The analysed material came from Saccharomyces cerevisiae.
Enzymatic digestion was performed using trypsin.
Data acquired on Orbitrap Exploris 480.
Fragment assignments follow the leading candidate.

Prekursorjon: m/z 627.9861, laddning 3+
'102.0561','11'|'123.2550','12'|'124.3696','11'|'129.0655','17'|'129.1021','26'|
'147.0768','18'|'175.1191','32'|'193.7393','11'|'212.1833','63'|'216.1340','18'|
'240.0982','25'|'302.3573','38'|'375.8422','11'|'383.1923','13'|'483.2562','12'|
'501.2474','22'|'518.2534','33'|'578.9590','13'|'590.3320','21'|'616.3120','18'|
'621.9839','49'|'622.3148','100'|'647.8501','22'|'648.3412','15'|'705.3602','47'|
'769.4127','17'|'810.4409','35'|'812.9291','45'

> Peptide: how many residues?
16 residues.

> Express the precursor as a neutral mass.
Using (m/z − 1.00728) × 3, the mass is 1880.936 Da.

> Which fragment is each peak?
622.3148	parent-NH3(3+)
621.9839	parent-H2O(3+)
705.3602	y12(2+)
812.9291	y14(2+)
810.4409	y7
175.1191	y1
240.0982	b2-H2O
647.8501	y11(2+)
501.2474	y4
590.3320	y10(2+)
216.1340	int(SK)
769.4127	y13(2+)
102.0561	a1

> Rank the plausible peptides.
{"EQSKDDVNRPVIPNDR": 0.99}

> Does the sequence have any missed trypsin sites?
1; cleavage was missed after K4.

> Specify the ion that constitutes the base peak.
m/z 622.3148, ion parent-NH3(3+), the whole peptide after loss of ammonia.

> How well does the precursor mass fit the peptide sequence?
Compared with the calculated m/z (627.9853), the error amounts to +1.3 ppm.